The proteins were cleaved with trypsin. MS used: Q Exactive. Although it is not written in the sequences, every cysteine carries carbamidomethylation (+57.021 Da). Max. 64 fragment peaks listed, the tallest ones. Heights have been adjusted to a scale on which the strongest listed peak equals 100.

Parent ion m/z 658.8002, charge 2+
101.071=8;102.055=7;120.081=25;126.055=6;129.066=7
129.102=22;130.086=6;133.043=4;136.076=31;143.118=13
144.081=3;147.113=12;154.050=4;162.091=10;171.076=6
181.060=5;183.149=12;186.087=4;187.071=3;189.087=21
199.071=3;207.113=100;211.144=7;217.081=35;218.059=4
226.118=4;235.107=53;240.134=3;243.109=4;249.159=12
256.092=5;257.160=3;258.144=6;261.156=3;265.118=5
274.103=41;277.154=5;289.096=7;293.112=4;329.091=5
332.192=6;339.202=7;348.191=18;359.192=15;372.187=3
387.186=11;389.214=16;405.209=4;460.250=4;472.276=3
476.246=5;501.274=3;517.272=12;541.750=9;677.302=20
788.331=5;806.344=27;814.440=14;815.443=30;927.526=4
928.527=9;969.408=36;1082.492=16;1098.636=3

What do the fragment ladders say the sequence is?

Neutral precursor mass: 1315.586 Da, from m/z 658.8002 at charge 2+.

For the y series, read from the C-terminus and start from water plus a proton (19.018):
y1 147.113: +128.095 = K
y3 332.192: +185.079 = possibly A + N, or G + Q (order not shown)
y4 389.214: +57.022 = G
y5 460.250: +71.036 = A
y6 517.272: +57.022 = G
y7 677.302: +160.030 = C(+57.02)
y8 806.344: +129.042 = E
y9 969.408: +163.064 = Y
y10 1082.492: +113.084 = L/I
From the final y ion to the full peptide (MH+): 234.10 = possibly A + Y, or F + S, or H + P (order not shown)

b-ion ladder, read starting at the N-terminus, from a single proton (1.007):
b2 235.107: +234.100 = possibly A + Y, or F + S, or H + P (order not shown)
b3 348.191: +113.084 = L/I

Putting the steps together: [gap 234.100]LYECGAG[gap 185.079]K. This is not a full sequence. Read L as L or I.

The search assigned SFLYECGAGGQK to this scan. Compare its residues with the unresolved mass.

234.100 = SF (calculated 234.100)
185.079 = GQ (calculated 185.080)
Peptide mass: 1315.587 Da (calculated).

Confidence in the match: 0.99
Assignments:
y1: 147.11
y3: 332.19
y4: 389.21
y5: 460.25
y6: 517.27
y7: 677.30
y8: 806.34
y9: 969.41
y10: 1082.49
y10^2: 541.75
b2: 235.11
b3: 348.19
y1-18: 129.10
y1-17: 130.09
y2-18: 257.16
y2-17: 258.14
y4-17: 372.19
y8-18: 788.33
a2: 207.11
internal GA: 129.07
internal GQ: 186.09
internal CG: 218.06
internal GGQ: 243.11
internal LY-28: 249.16
internal YE-28: 265.12
internal LY: 277.15
internal CGA: 289.10
internal YE: 293.11
imm Q: 101.07
imm E: 102.06
imm F: 120.08
imm C(cam): 133.04
imm Y: 136.08
Probably co-isolated: SEGIIPIQAGSNK, 2+, precursor 657.36. Ions: b2 217.08, y2 261.16, b3 274.10, b4 387.19, y4 405.21, y5 476.25, y8 814.44, y9 927.53